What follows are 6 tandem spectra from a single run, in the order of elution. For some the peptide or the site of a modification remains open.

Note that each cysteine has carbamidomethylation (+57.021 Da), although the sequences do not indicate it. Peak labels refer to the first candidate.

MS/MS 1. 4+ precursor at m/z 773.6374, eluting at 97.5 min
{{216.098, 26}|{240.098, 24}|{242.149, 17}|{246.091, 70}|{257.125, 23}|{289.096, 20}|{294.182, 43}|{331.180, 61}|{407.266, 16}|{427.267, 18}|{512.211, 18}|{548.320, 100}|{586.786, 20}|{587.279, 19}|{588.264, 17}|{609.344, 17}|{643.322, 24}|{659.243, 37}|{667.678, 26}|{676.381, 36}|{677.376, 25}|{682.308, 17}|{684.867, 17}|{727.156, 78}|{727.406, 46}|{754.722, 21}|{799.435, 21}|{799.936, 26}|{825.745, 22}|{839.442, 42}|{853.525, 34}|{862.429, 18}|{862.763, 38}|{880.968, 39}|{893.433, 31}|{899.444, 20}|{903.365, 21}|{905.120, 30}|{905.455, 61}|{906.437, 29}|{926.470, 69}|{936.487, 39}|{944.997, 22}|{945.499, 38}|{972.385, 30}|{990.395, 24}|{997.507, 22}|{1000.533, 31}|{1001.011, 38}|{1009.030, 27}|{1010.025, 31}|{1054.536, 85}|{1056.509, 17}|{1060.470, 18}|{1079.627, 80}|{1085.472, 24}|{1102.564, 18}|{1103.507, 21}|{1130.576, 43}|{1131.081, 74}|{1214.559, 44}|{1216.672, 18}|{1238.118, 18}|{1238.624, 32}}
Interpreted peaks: 294.182 -> y2 +FK | 407.266 -> y3 +L | 853.525 -> y7 | 427.267 -> y7^2 | 1079.627 -> y9 +PE | 1216.672 -> y10 +H | 677.376 -> y11^2 +H | 799.435 -> y13^2 +MI | 880.968 -> y14^2 +Y | 944.997 -> y15^2 +Q | 1009.030 -> y16^2 +Q | 1130.576 -> y18^2 +GW | 1238.118 -> y20^2 +SQ | 825.745 -> y20^3 | 246.091 -> b3 +GMG | 936.487 -> y15-NH3^2 | 799.936 -> y13^2 M+1 | 945.499 -> y15^2 M+1 | 1131.081 -> y18^2 M+1 | 1238.624 -> y20^2 M+1
Proposed peptides: {"GMGIQQSQGWQQYMIHHPEPHVLLFK as its M+2 isotope": "probable, 95%"}
Mods: none
Formula: C141H209N39O36S2
Matched intensity: 33%
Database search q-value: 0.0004
Observed mass: 3090.520 Da (M+2 peak)
Residues whose order the peaks leave open: G1-G3, I4-Q6, S7-Q8, G9-W10, M14-I15, P18-E19, P20-L23, F25-K26

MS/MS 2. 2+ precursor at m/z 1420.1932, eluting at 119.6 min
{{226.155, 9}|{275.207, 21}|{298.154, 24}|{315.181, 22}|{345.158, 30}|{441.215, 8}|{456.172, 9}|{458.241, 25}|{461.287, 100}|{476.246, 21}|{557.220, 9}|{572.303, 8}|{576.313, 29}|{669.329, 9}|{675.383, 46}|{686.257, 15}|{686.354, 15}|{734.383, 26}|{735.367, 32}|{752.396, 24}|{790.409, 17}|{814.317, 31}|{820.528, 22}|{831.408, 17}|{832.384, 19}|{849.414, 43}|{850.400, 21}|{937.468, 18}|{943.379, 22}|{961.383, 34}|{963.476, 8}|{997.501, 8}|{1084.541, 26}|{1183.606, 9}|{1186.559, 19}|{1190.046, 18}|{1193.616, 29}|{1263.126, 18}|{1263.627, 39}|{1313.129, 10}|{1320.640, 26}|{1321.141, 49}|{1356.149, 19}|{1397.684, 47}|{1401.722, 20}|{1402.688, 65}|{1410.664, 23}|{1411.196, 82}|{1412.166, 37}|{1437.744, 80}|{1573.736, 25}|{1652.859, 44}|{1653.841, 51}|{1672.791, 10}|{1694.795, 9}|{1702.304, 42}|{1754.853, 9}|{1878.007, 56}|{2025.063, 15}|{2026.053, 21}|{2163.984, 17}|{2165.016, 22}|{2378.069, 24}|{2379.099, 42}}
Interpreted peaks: 275.207 -> y2 +KK | 461.287 -> y3 +W | 576.313 -> y4 +D | 675.383 -> y5 +V | 790.409 -> y6 +D | 937.468 -> y7 +F | 1084.541 -> y8 +F | 1183.606 -> y9 +V | 1652.859 -> y13 | 1878.007 -> y15 +PK | 2025.063 -> y16 +F | 1263.126 -> y20^2 | 1320.640 -> y21^2 +D | 557.220 -> b5 | 686.257 -> b6 +E | 814.317 -> b7 +Q | 961.383 -> b8 +F | 1186.559 -> b10 +PK | 1754.853 -> b15 | 2163.984 -> b18 +FFD | 2378.069 -> b20 +VD | 943.379 -> b8-H2O | 1410.664 -> parent-H2O^2 | 1411.196 -> parent-NH3^2 | 226.155 -> internal-PK | 315.181 -> internal-WK | 456.172 -> internal-PDNE | 1263.627 -> y20^2 M+1 | 1321.141 -> y21^2 M+1 | 2026.053 -> y16 M+1
Proposed peptides: {"TPDNEEQFPKPLCVVFFDVDWKK as its M+1 isotope": "secure, 99%"}
Mods: only the fixed ones
Formula: C132H192N30O38S
Matched intensity: 49%
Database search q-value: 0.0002
Observed mass: 2838.372 Da (M+1 peak)
Residues whose order the peaks leave open: T1-P2, N4-E5, P9-K10, P11-V14

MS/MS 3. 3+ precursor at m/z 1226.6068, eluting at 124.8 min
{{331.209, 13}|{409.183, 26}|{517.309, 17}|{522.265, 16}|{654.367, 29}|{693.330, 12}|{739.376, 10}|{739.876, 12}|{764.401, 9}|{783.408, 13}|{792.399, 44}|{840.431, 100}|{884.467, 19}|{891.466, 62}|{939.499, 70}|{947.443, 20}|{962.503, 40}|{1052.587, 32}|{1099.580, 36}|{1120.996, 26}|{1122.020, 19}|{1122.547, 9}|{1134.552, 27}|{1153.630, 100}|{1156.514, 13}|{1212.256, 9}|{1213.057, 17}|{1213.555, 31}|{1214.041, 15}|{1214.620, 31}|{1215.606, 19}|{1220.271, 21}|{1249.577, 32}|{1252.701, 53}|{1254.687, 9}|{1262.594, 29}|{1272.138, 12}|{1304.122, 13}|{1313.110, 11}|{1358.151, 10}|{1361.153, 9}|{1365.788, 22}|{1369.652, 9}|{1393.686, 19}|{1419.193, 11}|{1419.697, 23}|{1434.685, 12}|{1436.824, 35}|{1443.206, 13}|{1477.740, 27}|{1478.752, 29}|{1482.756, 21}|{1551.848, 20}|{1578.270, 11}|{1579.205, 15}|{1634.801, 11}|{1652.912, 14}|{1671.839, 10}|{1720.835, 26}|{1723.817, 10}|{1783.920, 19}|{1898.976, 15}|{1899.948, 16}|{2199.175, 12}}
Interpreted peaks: 331.209 -> y3 +VGR | 517.309 -> y5 +SV | 654.367 -> y6 +H | 783.408 -> y7 +E | 840.431 -> y8 +G | 939.499 -> y9 +V | 1052.587 -> y10 +L | 1153.630 -> y11 +T | 1252.701 -> y12 +V | 1365.788 -> y13 +L | 1436.824 -> y14 +A | 1551.848 -> y15 +D | 1652.912 -> y16 +T | 1783.920 -> y17 +M | 1898.976 -> y18 +D | 1214.620 -> y23^2 | 1272.138 -> y24^2 +D | 1358.151 -> y26^2 +GD | 1393.686 -> y27^2 +A | 1443.206 -> y28^2 +V | 1578.270 -> y31^2 +GNV | 1634.801 -> y32^2 +L | 1720.835 -> y34^2 +GD | 409.183 -> b4 | 522.265 -> b5 +L | 693.330 -> b7 +GN | 792.399 -> b8 +V | 891.466 -> b9 +V | 962.503 -> b10 +A | 1134.552 -> b12 +GD | 1249.577 -> b13 +D | 1434.685 -> b15 +GK | 947.443 -> b19^2 | 1120.996 -> b22^2 +MTD | 1156.514 -> b23^2 +A | 1213.057 -> b24^2 +L | 1262.594 -> b25^2 +V | 1313.110 -> b26^2 +T | 1369.652 -> b27^2 +L | 1419.193 -> b28^2 +V | 1304.122 -> b26-H2O^2 | 1361.153 -> b27-NH3^2 | 764.401 -> a8 | 1220.271 -> parent-H2O^3 | 1213.555 -> b24^2 M+1 | 1419.697 -> b28^2 M+1
Proposed peptides: {"HVGDLGNVVAGDDGKACIDMTDALVTLVGEHSVVGR as its M+1 isotope": "secure, 99%"}
Mods: only the fixed ones
Formula: C154H254N46O54S2
Matched intensity: 80%
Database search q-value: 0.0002
Observed mass: 3676.799 Da (M+1 peak)
Residues whose order the peaks leave open: H1-V2, G3-D4, G6-N7, G11-D12, G14-K15, A16-I18, S32-V33, V34-R36

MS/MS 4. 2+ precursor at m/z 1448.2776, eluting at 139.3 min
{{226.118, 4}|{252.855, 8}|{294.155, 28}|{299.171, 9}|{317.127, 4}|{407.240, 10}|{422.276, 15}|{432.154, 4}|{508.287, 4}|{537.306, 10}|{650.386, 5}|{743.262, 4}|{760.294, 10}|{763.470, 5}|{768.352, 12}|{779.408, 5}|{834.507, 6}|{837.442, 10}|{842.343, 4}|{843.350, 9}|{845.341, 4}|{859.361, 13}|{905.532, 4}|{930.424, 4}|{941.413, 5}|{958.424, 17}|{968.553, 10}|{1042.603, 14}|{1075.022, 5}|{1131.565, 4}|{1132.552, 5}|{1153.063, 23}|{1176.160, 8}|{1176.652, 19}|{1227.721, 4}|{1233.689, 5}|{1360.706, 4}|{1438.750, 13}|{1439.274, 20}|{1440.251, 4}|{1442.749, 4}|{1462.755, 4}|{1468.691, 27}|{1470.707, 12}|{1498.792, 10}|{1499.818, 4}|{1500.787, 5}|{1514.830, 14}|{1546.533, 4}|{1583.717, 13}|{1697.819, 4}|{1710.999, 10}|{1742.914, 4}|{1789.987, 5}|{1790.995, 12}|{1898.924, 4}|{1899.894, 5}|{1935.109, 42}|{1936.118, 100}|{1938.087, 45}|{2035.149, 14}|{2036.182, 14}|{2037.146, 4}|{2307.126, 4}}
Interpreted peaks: 422.276 -> y3 +FKK | 537.306 -> y4 +D | 650.386 -> y5 +I | 763.470 -> y6 +L | 834.507 -> y7 +A | 1042.603 -> y9 +HA | 1935.109 -> y19 | 299.171 -> b3 +NAI | 760.294 -> b7 | 859.361 -> b8 +V | 958.424 -> b9 +V | 743.262 -> b7-NH3 | 226.118 -> internal-PGA | 317.127 -> internal-GCV | 432.154 -> internal-DGCV | 1936.118 -> y19 M+1
Proposed peptides: {"NAIEDGCVVPGAGALEIAIHAALIDFKK as its M+3 isotope": "probable, 90%"}
Mods: only the fixed ones
Formula: C129H210N34O39S
Matched intensity: 37%
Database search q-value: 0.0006
Observed mass: 2894.541 Da (M+3 peak)
Residues whose order the peaks leave open: N1-I3, E4-C7, P10-I19, H20-A21, F26-K28

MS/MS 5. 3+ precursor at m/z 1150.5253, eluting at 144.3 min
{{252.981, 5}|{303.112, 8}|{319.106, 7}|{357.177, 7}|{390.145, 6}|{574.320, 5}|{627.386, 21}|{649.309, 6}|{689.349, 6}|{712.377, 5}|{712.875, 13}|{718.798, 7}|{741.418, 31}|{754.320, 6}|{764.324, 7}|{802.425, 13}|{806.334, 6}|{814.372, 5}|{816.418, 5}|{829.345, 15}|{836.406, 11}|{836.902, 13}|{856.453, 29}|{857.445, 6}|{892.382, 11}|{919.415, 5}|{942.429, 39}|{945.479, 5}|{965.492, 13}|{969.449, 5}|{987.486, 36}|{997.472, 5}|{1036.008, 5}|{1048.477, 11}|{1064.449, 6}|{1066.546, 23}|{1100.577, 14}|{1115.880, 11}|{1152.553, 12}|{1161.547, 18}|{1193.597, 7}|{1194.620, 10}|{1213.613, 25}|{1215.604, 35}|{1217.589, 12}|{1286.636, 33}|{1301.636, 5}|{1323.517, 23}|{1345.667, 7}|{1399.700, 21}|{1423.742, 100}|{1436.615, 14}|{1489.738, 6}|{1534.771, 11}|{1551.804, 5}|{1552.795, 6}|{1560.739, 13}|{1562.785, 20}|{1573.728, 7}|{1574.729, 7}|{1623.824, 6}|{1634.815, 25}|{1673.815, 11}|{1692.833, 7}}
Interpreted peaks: 574.320 -> y5 | 689.349 -> y6 +D | 802.425 -> y7 +L | 965.492 -> y8 +Y | 1066.546 -> y9 +T | 1213.613 -> y10 +F | 1423.742 -> y12 +PL | 712.377 -> y12^2 | 1552.795 -> y13 +Q[Deamidated] | 1623.824 -> y14 +A | 649.309 -> b5 | 764.324 -> b6 +D | 892.382 -> b7 +Q | 1064.449 -> b9 +GD | 1323.517 -> b12 +SDG | 1436.615 -> b13 +I | 1534.771 -> y13-H2O | 303.112 -> internal-CAA | 319.106 -> internal-ASC | 357.177 -> internal-NEI | 390.145 -> internal-ASCA | 712.875 -> y12^2 M+1
Proposed peptides: {"VLECFDQGDSDGIASCAAQ[Deamidated]PLFTYLDNEIAK as its M+1 isotope": "favoured, 80%", "VLECFDQGDSDGIASCAAQPLFTYLDNEIAK as its M+2 isotope": "outside chance, 10%"}
A deamidated peptide is hard to tell from a heavier isotope of the unmodified one.
Observed mass: 3448.554 Da (M+1 peak)

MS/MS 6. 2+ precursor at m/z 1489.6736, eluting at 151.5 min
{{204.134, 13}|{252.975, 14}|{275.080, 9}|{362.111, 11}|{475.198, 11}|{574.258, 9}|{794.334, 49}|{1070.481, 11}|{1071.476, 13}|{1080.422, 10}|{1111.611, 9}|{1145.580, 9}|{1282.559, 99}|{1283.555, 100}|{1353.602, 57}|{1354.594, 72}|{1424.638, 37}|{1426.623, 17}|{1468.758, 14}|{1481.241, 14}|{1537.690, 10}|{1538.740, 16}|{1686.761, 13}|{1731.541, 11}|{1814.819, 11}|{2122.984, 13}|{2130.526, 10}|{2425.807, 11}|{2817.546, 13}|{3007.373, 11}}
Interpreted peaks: 204.134 -> y2 +GK | 794.334 -> y7 | 1070.481 -> y9 +YI | 1282.559 -> y11 +PD | 1353.602 -> y12 +A | 1424.638 -> y13 +A | 574.258 -> b5 | 275.080 -> internal-CN | 362.111 -> internal-SCN | 475.198 -> internal-SCNL | 1071.476 -> y9 M+1 | 1283.555 -> y11 M+1 | 1354.594 -> y12 M+1
Proposed peptides: {"VSCNLYYDFEFLAAPDYICSDLDGK as its M+3 isotope": "probable, 90%"}
Mods: only the fixed ones
Formula: C134H191N29O44S2
Matched intensity: 70%
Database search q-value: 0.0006
Observed mass: 2977.333 Da (M+3 peak)
Residues whose order the peaks leave open: V1-L5, Y6-L12, P15-D16, Y17-I18, C19-D23, G24-K25

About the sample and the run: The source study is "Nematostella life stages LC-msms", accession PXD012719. Taxon: Nematostella vectensis. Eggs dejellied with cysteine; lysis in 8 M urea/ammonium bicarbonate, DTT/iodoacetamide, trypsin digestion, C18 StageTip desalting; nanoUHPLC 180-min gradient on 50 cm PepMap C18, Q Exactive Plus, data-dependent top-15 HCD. Peptides were produced with trypsin as the protease. Fragmented by HCD.